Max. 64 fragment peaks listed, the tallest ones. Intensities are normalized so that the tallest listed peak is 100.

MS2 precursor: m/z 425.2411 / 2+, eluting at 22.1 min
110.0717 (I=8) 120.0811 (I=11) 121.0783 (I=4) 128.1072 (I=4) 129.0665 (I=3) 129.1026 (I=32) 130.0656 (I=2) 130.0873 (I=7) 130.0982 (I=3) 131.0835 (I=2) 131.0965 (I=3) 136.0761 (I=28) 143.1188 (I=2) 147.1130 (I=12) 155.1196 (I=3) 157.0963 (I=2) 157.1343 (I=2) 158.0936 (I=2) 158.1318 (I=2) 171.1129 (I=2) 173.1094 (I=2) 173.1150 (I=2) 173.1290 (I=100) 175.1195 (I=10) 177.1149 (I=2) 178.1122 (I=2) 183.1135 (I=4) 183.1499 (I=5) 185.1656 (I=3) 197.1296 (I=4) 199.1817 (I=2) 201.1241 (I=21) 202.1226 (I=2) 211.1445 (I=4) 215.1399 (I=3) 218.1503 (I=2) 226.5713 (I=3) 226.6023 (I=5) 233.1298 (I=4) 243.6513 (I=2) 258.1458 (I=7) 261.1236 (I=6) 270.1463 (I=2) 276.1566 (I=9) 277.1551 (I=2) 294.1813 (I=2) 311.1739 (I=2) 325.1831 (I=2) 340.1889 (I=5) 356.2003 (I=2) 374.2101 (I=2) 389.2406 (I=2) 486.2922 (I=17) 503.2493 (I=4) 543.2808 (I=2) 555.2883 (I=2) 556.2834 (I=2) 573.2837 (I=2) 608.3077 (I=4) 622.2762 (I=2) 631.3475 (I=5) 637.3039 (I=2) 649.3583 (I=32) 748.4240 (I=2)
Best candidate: TVYPIEK
Conf.: 50%
Alternative assignments: TVYPLEK 50%
Ions assigned (best match):
173.1290 → a2
649.3583 → y5
129.1026 → y1-H2O
136.0761 → imm(Y)
201.1241 → b2
486.2922 → y4
147.1130 → y1
276.1566 → y2
130.0873 → y1-NH3
258.1458 → y2-H2O
261.1236 → YP internal
340.1889 → PIE internal
631.3475 → y5-H2O
183.1499 → PI-CO internal
503.2493 → YPIE internal
233.1298 → YP-CO internal
211.1445 → PI internal
183.1135 → b2-H2O
748.4240 → y6
389.2406 → y3
374.2101 → YPI internal
325.1831 → y5(2+)
243.6513 → y4(2+)

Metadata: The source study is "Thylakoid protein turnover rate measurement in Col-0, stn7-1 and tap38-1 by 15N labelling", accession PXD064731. The sample was taken from Arabidopsis thaliana. Sample conditions: strain: Col-0; genotype: wild type; treatment: 15N metabolic labelling. Proteolysis was carried out with trypsin. Note that the data were acquired on Orbitrap Exploris 240 with HCD fragmentation.